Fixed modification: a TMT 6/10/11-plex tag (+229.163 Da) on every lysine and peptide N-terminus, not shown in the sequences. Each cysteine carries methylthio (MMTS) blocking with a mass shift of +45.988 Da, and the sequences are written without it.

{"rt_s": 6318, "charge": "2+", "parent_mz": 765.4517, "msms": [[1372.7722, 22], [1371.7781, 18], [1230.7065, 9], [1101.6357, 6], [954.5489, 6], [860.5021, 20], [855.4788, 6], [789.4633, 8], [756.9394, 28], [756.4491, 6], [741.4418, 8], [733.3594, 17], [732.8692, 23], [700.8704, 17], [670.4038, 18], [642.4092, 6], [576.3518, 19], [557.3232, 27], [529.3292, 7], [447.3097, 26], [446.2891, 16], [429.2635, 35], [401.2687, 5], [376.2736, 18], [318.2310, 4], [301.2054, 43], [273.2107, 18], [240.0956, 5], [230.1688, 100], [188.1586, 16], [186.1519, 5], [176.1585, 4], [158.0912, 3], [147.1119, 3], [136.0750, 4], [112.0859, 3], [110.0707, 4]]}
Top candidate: AQQLANVEAK
Match probability: 0.99
Monoisotopic mass: 1528.8979 Da | Cleavages seen: 9 of 9 | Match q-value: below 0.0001 | Species: Rattus norvegicus
Fragment matches:
230.1688 whole tag
273.2107 a1
301.2054 b1
376.2736 y1
401.2687 a2
429.2635 b2
447.3097 y2
529.3292 a3
557.3232 b3
576.3518 y3
642.4092 a4
670.4038 b4
741.4418 b5
756.4491 parent-H2O^2
756.9394 parent-NH3^2
789.4633 y5
855.4788 b6
860.5021 y6
954.5489 b7
1101.6357 y8

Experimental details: Species listed for the study: Mus musculus and Rattus norvegicus. The peptides come from proteins digested with trypsin. Mass spectrometer used: Q Exactive HF.